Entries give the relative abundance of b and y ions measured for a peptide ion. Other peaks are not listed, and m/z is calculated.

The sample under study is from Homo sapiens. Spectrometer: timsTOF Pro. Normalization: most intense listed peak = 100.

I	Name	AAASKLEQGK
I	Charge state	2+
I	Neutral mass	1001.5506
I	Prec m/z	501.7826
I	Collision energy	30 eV
#Peak m/z	I(rel) (%)	Annotation
301.151	62.9	b4
332.193	41.7	y3
461.235	66.5	y4
574.320	100.0	y5
671.372	42.8	b7
702.414	26.3	y6
789.446	49.5	y7
799.431	37.1	b8
931.521	43.8	y9
//

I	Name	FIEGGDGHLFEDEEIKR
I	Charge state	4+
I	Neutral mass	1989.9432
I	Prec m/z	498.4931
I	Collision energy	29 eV
#Peak m/z	I(rel) (%)	Annotation
416.298	79.3	y3
545.341	100.0	y4
589.806	7.9	y9^2+
658.336	94.4	y10^2+
674.383	50.0	y5
686.846	64.3	y11^2+
772.871	83.3	y13^2+
789.410	70.7	y6
865.903	100.0	y15^2+
918.453	75.4	y7
1065.521	78.6	y8
1178.605	61.9	y9
//

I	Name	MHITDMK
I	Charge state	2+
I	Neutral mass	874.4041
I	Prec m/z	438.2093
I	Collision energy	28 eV
#Peak m/z	I(rel) (%)	Annotation
269.107	35.3	b2
278.153	100.0	y2
382.191	64.6	b3
393.180	47.9	y3
494.228	73.0	y4
598.265	53.3	b5
607.312	70.7	y5
744.371	29.9	y6
//

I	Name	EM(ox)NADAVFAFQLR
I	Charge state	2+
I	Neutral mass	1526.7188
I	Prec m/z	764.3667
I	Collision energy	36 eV
#Peak m/z	I(rel) (%)	Annotation
563.330	41.2	y4
634.367	51.5	y5
747.298	76.5	b7
781.436	100.0	y6
880.504	56.6	y7
951.541	50.7	y8
965.403	50.0	b9
1066.568	26.5	y9
1137.605	35.3	y10
1251.648	33.1	y11
//

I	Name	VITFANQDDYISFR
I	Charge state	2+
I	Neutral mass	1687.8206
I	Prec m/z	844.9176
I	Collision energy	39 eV
#Peak m/z	I(rel) (%)	Annotation
314.207	46.5	b3
409.219	94.0	y3
522.303	62.4	y4
532.313	34.6	b5
685.367	100.0	y5
774.414	39.6	b7
800.394	65.3	y6
915.421	93.1	y7
1043.479	73.3	y8
1157.522	36.6	y9
1228.559	66.4	y10
1375.628	63.4	y11
//

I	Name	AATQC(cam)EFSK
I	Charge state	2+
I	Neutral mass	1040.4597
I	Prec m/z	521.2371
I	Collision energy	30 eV
#Peak m/z	I(rel) (%)	Annotation
234.145	22.9	y2
381.213	100.0	y3
510.256	36.1	y4
670.286	91.2	y5
798.345	30.7	y6
808.329	28.3	b7
899.393	43.4	y7
970.430	32.7	y8
//

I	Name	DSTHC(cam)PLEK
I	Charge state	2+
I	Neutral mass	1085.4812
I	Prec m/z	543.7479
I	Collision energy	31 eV
#Peak m/z	I(rel) (%)	Annotation
304.114	77.1	b3
441.173	85.3	b4
486.292	54.9	y4
601.203	65.6	b5
646.323	100.0	y5
698.256	21.3	b6
783.382	56.5	y6
811.340	72.1	b7
884.429	59.0	y7
940.383	54.1	b8
//

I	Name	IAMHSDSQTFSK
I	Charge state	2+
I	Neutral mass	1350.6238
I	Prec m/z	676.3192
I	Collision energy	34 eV
#Peak m/z	I(rel) (%)	Annotation
453.228	67.3	b4
697.352	45.9	y6
812.378	33.7	y7
870.377	100.0	b8
899.411	100.0	y8
971.425	80.6	b9
1036.469	9.2	y9
1167.510	36.7	y10
//

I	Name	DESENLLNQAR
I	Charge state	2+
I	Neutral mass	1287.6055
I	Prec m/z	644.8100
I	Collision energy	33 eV
#Peak m/z	I(rel) (%)	Annotation
246.156	66.8	y2
332.109	86.5	b3
374.215	42.5	y3
488.258	59.6	y4
575.194	37.8	b5
601.342	100.0	y5
688.278	35.2	b6
714.426	30.1	y6
828.469	73.0	y7
957.511	26.4	y8
1044.543	63.7	y9
//

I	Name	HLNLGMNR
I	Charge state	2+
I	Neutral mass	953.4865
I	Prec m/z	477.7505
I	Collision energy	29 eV
#Peak m/z	I(rel) (%)	Annotation
251.150	11.9	b2
289.162	3.5	y2
365.193	5.3	b3
420.202	5.0	y3
477.224	17.2	y4
478.277	4.8	b4
535.299	2.9	b5
590.308	26.0	y5
666.339	3.7	b6
704.351	100.0	y6
780.382	6.2	b7
817.435	53.2	y7
//

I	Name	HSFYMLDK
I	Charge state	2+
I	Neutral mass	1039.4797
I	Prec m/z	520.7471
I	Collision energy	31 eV
#Peak m/z	I(rel) (%)	Annotation
225.098	78.6	b2
262.140	77.9	y2
372.167	38.6	b3
375.224	100.0	y3
506.264	65.5	y4
535.230	83.4	b4
666.270	66.9	b5
669.328	97.9	y5
779.354	32.4	b6
816.396	99.3	y6
894.381	40.0	b7
903.428	56.5	y7
//

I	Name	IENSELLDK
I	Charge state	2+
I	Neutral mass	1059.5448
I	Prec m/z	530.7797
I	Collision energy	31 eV
#Peak m/z	I(rel) (%)	Annotation
262.140	32.9	y2
375.224	28.1	y3
444.209	37.7	b4
488.308	68.0	y4
617.350	33.3	y5
686.336	3.9	b6
704.383	38.1	y6
818.425	100.0	y7
947.468	51.5	y8
//

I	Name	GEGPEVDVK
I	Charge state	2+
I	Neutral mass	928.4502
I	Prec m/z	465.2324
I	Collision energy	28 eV
#Peak m/z	I(rel) (%)	Annotation
341.146	26.3	b4
361.208	57.9	y3
460.277	48.3	y4
589.319	91.8	y5
684.284	33.5	b7
686.372	98.1	y6
743.393	100.0	y7
783.352	28.2	b8
//

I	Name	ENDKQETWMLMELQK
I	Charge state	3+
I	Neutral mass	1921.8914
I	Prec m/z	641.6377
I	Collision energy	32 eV
#Peak m/z	I(rel) (%)	Annotation
275.171	15.3	y2
446.735	38.3	y7^2+
517.298	36.8	y4
615.273	39.2	b5
648.339	28.4	y5
761.423	100.0	y6
845.364	13.2	b7
892.463	20.7	y7
1031.443	23.4	b8
1078.542	27.0	y8
1179.590	27.5	y9
//